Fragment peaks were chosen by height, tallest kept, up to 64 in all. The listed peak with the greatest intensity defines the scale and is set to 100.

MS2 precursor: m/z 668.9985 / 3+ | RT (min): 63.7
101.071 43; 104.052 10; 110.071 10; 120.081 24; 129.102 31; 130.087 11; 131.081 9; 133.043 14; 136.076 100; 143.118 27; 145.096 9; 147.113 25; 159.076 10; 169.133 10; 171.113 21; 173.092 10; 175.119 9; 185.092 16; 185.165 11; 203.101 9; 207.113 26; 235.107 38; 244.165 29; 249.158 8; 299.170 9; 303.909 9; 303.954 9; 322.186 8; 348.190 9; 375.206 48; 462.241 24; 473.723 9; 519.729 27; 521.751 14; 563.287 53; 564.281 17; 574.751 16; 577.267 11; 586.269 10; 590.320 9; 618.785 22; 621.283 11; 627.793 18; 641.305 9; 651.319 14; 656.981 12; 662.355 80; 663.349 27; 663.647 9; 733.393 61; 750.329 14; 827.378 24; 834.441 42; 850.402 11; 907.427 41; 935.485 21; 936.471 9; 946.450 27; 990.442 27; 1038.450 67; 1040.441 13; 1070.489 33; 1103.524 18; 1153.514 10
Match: ASTGPHLAN(+0.98)GYTTAVTSPMK
Estimated confidence: very likely, 90%
Formula: C86H137N23O30S
Theoretical neutral mass: 2003.9622 Da
Explained intensity: 54%
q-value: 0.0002
From protein: Mitotic interactor and substrate of PLK1 (Misp, Q9D279)
Precursor neutral mass: 2003.974 Da
Residues the ladder does not order: A1-S2, T3-N9, P18-M19
Fragment ions: 147.113 is y1, 375.206 is y3, 462.241 is y4, 563.287 is y5, 662.355 is y6, 733.393 is y7, 834.441 is y8, 935.485 is y9, 159.076 is b2, 850.402 is b9, 907.427 is b10, 1070.489 is b11, 586.269 is b12^2+, 129.102 is y1-18, 130.087 is y1-17, 1153.514 is b12-18, 577.267 is b12-18^2+, 627.793 is b13-18^2+, 131.081 is a2, 143.118 is int AV-28, 145.096 is int TA-28, 171.113 is int AV, 173.092 is int TA, 185.092 is int SP, 203.101 is int TT, 322.186 is int HLA, 104.052 is M immonium, 110.071 is H immonium, 136.076 is Y immonium

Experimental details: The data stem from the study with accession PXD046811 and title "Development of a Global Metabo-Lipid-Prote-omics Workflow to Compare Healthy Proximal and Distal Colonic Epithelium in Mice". Source organism: Mus musculus. Sample conditions: genotype: wild type; health: healthy. Digested with trypsin. Instrument: Q Exactive HF-X, HCD.